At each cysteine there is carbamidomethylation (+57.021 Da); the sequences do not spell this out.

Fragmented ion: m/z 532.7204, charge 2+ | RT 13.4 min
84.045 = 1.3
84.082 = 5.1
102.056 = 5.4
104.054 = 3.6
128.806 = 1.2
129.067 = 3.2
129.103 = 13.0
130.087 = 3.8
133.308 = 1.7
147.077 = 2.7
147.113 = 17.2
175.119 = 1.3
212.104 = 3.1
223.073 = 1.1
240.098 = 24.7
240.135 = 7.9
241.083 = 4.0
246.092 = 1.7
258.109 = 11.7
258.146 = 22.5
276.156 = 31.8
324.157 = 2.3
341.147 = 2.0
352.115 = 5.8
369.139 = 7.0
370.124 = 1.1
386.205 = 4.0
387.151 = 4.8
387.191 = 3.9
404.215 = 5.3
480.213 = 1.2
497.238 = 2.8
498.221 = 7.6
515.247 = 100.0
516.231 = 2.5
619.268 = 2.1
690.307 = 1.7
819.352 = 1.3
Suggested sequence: MGGEQEEER, 30%; or MNEAAEEDR, 30%; or another sequence or form, 40%
Precursor neutral mass: 1063.426 Da
Assigned peaks (first sequence): 84.045 [imm(E-H2O)] | 102.056 [imm(E)] | 104.054 [imm(M)] | 175.119 [y1] | 246.092 [b3] | 690.307 [y5] | 819.352 [y6]

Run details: Derived from Homo sapiens. The study maps proteins released by human myeloid cells undergoing TNF-induced apoptosis or necroptosis using label-free proteomics in time-course experiments. These runs are total proteomes of cells treated with vehicle, a caspase inhibitor, or TNF plus a SMAC mimetic for 1 to 7 hours. Recorded for this sample: time: 7 h; method: label-free. The digesting enzyme was trypsin. Dissociation method: HCD.